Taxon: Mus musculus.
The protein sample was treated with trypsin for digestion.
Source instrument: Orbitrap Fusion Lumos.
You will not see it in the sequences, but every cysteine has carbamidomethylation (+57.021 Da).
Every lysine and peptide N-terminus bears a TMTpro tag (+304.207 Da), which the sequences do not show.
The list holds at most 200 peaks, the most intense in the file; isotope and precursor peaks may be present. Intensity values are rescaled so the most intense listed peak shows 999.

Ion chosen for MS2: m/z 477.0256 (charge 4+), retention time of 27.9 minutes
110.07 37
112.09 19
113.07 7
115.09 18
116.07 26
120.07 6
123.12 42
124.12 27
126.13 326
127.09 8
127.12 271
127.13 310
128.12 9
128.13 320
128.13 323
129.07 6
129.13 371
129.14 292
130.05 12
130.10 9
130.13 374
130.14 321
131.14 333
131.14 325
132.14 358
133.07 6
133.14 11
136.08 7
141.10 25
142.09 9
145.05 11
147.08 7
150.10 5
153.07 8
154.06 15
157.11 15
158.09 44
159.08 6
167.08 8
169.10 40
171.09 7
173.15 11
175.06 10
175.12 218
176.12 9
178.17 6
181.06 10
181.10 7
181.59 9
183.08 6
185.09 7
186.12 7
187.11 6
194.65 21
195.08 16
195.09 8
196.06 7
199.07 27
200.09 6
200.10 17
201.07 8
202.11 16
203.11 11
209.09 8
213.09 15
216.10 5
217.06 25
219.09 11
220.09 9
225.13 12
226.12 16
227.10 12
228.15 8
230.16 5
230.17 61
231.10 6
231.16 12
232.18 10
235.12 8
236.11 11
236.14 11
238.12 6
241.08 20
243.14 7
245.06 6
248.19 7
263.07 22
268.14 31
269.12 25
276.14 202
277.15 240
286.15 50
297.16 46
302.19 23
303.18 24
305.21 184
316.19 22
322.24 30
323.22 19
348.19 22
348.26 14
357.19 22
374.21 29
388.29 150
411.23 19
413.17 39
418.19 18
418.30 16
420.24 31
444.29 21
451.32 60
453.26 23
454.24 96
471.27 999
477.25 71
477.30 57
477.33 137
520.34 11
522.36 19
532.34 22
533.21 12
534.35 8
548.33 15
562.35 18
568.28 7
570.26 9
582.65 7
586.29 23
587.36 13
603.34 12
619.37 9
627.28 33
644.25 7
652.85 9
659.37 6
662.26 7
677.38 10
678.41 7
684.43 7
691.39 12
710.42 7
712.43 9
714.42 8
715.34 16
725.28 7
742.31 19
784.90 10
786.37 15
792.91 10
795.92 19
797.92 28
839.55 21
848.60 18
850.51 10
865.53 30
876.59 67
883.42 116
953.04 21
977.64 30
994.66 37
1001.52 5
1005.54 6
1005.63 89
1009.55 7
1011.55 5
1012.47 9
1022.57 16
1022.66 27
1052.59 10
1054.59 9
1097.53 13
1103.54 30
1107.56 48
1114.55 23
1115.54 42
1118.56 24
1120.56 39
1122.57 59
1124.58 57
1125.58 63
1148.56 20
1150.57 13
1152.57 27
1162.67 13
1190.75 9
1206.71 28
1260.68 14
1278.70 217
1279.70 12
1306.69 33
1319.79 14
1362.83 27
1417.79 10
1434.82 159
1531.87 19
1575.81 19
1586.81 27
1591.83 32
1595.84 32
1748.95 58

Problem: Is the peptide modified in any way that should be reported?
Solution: No.

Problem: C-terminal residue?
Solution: Arginine, R.

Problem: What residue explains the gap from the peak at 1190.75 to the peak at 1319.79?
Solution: Between the peaks lies a gap of 129.04, matching glutamate (E), for which the residue mass is 129.04.

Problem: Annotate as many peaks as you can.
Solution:
175.12 y1
303.18 y2
374.21 y3
471.27 y4
236.14 y4²⁺
586.29 y5
715.34 y6
786.37 y7
883.42 y8
1012.47 y9
231.16 b1²⁺
1022.66 b3
1190.75 b5
1319.79 b6
1434.82 b7
1531.87 b8
157.11 y1-H2O
158.09 y1-NH3
286.15 y2-NH3
357.19 y3-NH3
453.26 y4-H2O
454.24 y4-NH3
568.28 y5-H2O
876.59 b2-NH3
1005.63 b3-NH3
587.36 b5-NH3²⁺
1417.79 b7-NH3
994.66 a3
953.04 prec²⁺
141.10 int(PA-CO)
169.10 int(PA)
185.09 int(DP-CO)
200.10 int(AQ)
209.09 int(EP-H2O)
213.09 int(DP)
227.10 int(EP)
297.16 int(PAQ)
413.17 int(PAED)
534.35 int(KE-CO)
562.35 int(KE)
112.09 R-NH3 immonium
305.21 intact tag
126.13 reporter ion
127.12 reporter ion
127.13 reporter ion
128.12 reporter ion
128.13 reporter ion
128.13 reporter ion
129.13 reporter ion
129.14 reporter ion
130.13 reporter ion
130.14 reporter ion
131.14 reporter ion
131.14 reporter ion
132.14 reporter ion
133.14 reporter ion
176.12 y1 M+1

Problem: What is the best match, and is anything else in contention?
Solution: RKEPAEDPAQR
Certainty: high

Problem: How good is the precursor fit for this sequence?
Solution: With a calculated m/z of 477.0254, the error comes to +0.4 ppm.

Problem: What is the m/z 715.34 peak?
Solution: m/z 715.34 is assigned as y6, that is, the last 6 residues (EDPAQR), charge 1+.

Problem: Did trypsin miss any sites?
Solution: Missed cleavage count: 2; located after R1 and K2.

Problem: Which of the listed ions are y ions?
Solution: y1, y2, y3, y4, y5, y6, y7, y8 and y9.